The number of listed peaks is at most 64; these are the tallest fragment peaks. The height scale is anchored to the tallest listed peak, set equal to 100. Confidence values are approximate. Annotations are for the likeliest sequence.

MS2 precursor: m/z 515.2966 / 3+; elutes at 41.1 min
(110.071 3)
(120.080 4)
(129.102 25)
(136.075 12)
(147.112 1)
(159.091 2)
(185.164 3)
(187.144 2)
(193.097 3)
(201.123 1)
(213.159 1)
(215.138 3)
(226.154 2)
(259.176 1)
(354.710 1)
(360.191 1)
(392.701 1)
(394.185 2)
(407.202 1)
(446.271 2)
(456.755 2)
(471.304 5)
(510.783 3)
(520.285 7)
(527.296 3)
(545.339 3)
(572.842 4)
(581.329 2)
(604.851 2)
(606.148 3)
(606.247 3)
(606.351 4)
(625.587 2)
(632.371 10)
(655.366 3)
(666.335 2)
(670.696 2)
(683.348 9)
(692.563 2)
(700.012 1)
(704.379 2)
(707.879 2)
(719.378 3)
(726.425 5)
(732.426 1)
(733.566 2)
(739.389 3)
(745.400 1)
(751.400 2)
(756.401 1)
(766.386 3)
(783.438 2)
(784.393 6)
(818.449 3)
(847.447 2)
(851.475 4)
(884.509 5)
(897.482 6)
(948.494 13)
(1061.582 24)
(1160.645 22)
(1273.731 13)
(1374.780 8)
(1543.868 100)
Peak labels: 446.271 = y4, 545.339 = y5, 632.371 = y6, 818.449 = y7, 527.296 = b5, 726.425 = b7, 456.755 = b8^2+, 201.123 = y2-18, 354.710 = b7-18^2+, 1543.868 = precursor, 159.091 = imm W
Suggested sequence: GERALKAWSVARLS (probable)
Mods: none; Molecular formula: C68H114N22O19; Calculated mass: 1542.8631 Da; Precursor error: +3.2 ppm; Intensity explained: 35%; Bonds covered: 5 of 13; From protein: Albumin (ALB, P02769); Taxon: Bos taurus

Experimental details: The sample originates from Bos taurus. The spectra come from peptides that were not subjected to protease digestion.